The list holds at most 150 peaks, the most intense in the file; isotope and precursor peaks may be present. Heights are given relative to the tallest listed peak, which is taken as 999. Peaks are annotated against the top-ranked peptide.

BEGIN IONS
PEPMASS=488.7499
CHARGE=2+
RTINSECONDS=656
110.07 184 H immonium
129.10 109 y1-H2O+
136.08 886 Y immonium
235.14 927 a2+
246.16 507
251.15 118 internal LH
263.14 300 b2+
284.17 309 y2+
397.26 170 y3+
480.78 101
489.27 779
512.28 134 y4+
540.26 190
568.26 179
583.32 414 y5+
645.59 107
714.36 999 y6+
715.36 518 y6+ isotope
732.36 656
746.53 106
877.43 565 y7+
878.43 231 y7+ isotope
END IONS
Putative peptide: VYMADLHK [99%]
Modifications: none | Cleavages seen: 6 of 7 | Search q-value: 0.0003 | Protein: DNA-directed RNA polymerase subunit beta (rpoB, A0A4P9C8F8) | Protein's organism: Eubacterium maltosivorans | Measured neutral mass: 975.485 Da | Order taken from the database: H7-K8

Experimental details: Organism(s): Eubacterium maltosivorans. Recorded for this sample: material: cells; medium: basal medium with 2.5 g/L peptone and 2.5 g/L yeast extract; treatment: carnitine; dose: 20 mM; time: late exponential phase. Proteolysis was carried out with trypsin. Fragment spectra were generated by HCD and measured on Orbitrap Exploris 480.